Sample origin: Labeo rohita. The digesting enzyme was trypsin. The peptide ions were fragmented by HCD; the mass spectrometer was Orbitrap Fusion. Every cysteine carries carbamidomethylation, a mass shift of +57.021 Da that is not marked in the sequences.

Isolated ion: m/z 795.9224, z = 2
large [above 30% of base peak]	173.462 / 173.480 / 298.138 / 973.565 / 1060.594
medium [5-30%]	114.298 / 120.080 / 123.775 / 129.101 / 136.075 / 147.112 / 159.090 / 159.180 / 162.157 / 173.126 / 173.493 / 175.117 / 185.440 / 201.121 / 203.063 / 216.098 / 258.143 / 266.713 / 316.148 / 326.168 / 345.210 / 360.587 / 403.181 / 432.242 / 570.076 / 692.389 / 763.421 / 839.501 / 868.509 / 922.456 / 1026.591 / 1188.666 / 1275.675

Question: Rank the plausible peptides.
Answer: DSLSQSPLAFLSPTK
Match confidence: 99%

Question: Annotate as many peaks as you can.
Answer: 147.112 y1 | 345.210 y3 | 432.242 y4 | 692.389 y6 | 763.421 y7 | 973.565 y9 | 1060.594 y10 | 1188.666 y11 | 1275.675 y12 | 203.063 b2 | 316.148 b3 | 403.181 b4 | 129.101 y1-H2O | 298.138 b3-H2O | 173.126 internal SL-CO | 201.121 internal SL | 216.098 internal SQ | 120.080 imm F

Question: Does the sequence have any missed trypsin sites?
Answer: It has none.

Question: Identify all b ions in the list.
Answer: b2, b3 and b4.